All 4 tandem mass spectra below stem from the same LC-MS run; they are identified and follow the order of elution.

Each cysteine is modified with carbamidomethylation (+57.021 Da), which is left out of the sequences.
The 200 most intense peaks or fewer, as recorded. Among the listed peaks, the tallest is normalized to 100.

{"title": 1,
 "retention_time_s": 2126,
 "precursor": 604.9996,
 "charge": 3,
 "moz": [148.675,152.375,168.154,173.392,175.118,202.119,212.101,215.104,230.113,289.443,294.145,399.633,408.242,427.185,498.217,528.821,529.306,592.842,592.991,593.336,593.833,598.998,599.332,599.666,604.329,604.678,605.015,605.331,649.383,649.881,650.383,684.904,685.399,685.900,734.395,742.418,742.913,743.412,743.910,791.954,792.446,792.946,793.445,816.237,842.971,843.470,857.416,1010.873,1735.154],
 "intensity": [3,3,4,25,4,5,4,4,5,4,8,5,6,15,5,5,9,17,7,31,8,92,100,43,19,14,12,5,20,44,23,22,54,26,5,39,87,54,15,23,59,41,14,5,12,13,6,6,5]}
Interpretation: QTVDALQLEIQ[Deamidated]ELRR
Match confidence: very likely
Precursor error: +1.6 ppm
Backbone bonds with an ion: 9 of 14
Organism: Ferrimicrobium acidiphilum
Fragment annotation: 175.12: y1, 202.12: a2, 215.10: internal VD, 230.11: b2, 408.24: y6(2+), 427.19: b4-17, 498.22: b5-17, 529.31: y8(2+), 593.34: y9(2+), 593.83: y9(2+) 13C, 599.00: parent-18(3+), 599.33: parent-18(3+) 13C, 599.67: parent-18(3+) 13C2, 649.88: y10(2+), 650.38: y10(2+) 13C, 685.40: y11(2+), 685.90: y11(2+) 13C, 734.40: y12-17(2+), 742.91: y12(2+), 743.41: y12(2+) 13C, 743.91: y12(2+) 13C2, 792.45: y13(2+), 792.95: y13(2+) 13C, 793.45: y13(2+) 13C2, 842.97: y14(2+), 843.47: y14(2+) 13C

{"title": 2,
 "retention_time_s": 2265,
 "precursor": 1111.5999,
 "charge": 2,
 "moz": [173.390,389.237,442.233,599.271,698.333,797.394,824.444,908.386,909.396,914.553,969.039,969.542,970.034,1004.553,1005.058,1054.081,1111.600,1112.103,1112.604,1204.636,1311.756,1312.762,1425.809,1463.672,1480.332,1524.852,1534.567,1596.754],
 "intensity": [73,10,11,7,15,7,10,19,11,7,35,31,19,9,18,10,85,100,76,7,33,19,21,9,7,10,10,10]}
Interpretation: DVAPSEVVNPGDKIEALVLQ[Deamidated]K
Match confidence: very likely
Precursor error: +0.5 ppm
Backbone bonds with an ion: 9 of 20
Organism: Ferrimicrobium acidiphilum
Fragment annotation: 389.24: y3, 599.27: b6, 698.33: b7, 797.39: b8, 914.55: y8, 969.04: y18(2+), 969.54: y18(2+) 13C, 1004.55: y19(2+), 1005.06: y19(2+) 13C, 1054.08: y20(2+), 1111.60: parent(2+), 1112.10: parent(2+) 13C, 1112.60: parent(2+) 13C2, 1311.76: y12, 1312.76: y12 13C, 1425.81: y13, 1524.85: y14

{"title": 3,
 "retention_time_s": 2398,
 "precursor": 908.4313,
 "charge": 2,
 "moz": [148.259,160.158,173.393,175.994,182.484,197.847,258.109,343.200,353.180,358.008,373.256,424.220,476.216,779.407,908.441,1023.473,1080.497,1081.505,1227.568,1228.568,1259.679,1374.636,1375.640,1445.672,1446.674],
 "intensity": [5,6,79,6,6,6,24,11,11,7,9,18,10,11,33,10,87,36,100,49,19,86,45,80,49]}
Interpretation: EGAIAFFGDQ[Deamidated]YQDVVR
Match confidence: very likely
Alternatives: EGAIAFFGDQYQ[Deamidated]DVVR, long shot
Precursor error: +0.3 ppm
Backbone bonds with an ion: 8 of 15
Organism: Ferrimicrobium acidiphilum
Fragment annotation (best match): 258.11: b3, 353.18: b4-18, 373.26: y3, 424.22: b5-18, 779.41: y6, 1023.47: y8, 1080.50: y9, 1081.51: y9 13C, 1227.57: y10, 1228.57: y10 13C, 1374.64: y11, 1375.64: y11 13C, 1445.67: y12, 1446.67: y12 13C

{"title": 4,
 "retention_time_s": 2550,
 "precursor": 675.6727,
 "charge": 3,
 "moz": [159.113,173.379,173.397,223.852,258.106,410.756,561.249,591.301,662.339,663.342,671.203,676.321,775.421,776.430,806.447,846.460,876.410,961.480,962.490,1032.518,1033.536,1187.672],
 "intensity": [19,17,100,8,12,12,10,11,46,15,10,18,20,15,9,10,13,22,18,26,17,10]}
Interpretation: SVGSSESLFVADAIAQ[Deamidated]EVSK
Match confidence: very likely
Precursor error: +0.6 ppm
Backbone bonds with an ion: 6 of 19
Organism: Ferrimicrobium acidiphilum
Fragment annotation: 159.11: a2, 591.30: y5, 662.34: y6, 663.34: y6 13C, 775.42: y7, 776.43: y7 13C, 846.46: y8, 876.41: b9-18, 961.48: y9, 962.49: y9 13C, 1032.52: y10

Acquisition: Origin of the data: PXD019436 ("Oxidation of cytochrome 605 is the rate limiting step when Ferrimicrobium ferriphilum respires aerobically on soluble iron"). The sample was taken from Ferrimicrobium acidiphilum DSM 19497. Conditions of this sample: run type: fraction series; strain: DSM 19497; material: cells; fraction: basic reverse phase fraction 08. Proteolytic enzyme: trypsin. Instrument = Orbitrap Fusion; fragmentation = HCD.